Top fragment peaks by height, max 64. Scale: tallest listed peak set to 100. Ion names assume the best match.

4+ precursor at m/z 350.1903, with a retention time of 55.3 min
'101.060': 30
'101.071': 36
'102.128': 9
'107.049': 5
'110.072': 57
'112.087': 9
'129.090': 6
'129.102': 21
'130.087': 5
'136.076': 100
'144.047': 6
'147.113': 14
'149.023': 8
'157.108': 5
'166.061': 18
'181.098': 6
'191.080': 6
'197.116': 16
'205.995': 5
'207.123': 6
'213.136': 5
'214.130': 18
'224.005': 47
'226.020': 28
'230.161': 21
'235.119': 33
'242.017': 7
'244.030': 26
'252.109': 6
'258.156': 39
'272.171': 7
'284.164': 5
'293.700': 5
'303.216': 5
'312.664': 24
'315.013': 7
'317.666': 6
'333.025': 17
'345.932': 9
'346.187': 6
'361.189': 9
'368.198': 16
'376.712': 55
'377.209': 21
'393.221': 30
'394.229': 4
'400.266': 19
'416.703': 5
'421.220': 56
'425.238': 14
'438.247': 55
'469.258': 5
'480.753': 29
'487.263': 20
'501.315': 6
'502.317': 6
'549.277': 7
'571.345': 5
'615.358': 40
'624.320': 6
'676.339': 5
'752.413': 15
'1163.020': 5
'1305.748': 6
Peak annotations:
imm. Q 101.071
imm. H 110.072
imm. R-NH3 112.087
y1-H2O 129.102
y1-NH3 130.087
imm. Y 136.076
y1 147.113
internal PH-CO 207.123
a2 230.161
internal PH 235.119
internal HN 252.109
b2 258.156
y2 303.216
precursor-NH3++++ 345.932
y6-NH3++ 368.198
y6++ 376.712
a3 393.221
y3 400.266
b3 421.220
y7++ 425.238
y8-NH3++ 480.753
y4 501.315
b4 549.277
y5 615.358
y6 752.413
Putative IDs:
- RTYQPHNTPRK	99%
PTMs: none; Calculated mass: 1396.7324 Da; Bonds covered: 9 of 10; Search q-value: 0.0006; Protein match: Large ribosomal subunit protein bL34 (rpmH, P66246); Residues: 3-13; Residues whose order the peaks leave open: R1-T2

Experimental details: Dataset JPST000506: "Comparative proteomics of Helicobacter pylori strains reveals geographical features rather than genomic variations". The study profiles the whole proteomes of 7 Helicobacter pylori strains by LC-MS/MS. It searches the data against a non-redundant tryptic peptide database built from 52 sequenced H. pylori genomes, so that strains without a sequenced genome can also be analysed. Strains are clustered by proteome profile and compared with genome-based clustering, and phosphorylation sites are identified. Experimental condition: organism: Helicobacter pylori. Peptides were generated by digestion with trypsin.